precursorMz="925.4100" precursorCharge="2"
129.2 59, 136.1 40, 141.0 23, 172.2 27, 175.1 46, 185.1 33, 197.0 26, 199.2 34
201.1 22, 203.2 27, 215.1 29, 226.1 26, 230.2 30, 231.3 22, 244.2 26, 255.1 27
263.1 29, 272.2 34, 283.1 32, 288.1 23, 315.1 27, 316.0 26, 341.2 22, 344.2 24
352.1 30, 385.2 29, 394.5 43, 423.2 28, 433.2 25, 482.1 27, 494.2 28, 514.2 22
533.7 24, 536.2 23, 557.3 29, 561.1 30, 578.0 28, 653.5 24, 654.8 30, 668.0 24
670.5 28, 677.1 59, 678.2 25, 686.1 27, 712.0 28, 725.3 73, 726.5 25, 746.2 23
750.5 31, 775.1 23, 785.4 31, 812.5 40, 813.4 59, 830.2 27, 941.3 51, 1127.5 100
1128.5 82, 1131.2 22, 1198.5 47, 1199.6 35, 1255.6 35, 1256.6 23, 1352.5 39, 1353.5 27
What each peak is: 175.1 = y1; 272.2 = y2; 385.2 = y3; 557.3 = y5; 725.3 = y7; 812.5 = y8; 941.3 = y9; 1127.5 = y11; 1198.5 = y12; 1255.6 = y13; 1352.5 = y14; 677.1 = y14²⁺; 255.1 = y2-NH3; 668.0 = y14-H2O²⁺; 423.2 = b4-H2O; 1128.5 = y11 iso1; 1199.6 = y12 iso1; 1256.6 = y13 iso1; 1353.5 = y14 iso1
Top candidate: GLCS[+79.9663]GPGAGEESPAATLPR
Reliability: 0.99
Mods: phosphorylation on S4
Formula: C73H121N22O30PS
Bonds covered: 11 of 18
Order not fixed by the main ion series: G1-G5, G9-E10, P13-A14, A15-T16

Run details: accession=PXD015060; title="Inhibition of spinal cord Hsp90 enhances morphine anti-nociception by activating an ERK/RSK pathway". The sample originates from Mus musculus. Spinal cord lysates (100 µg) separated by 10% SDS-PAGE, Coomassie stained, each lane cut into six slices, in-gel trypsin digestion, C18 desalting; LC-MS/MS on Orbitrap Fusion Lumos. Sample details: material: spinal cord lysate; extract: SDS-PAGE gel slice, in-gel trypsin digest. The peptides were measured on Orbitrap Fusion Lumos. Fragment masses are of low resolution, good to about 0.5 m/z.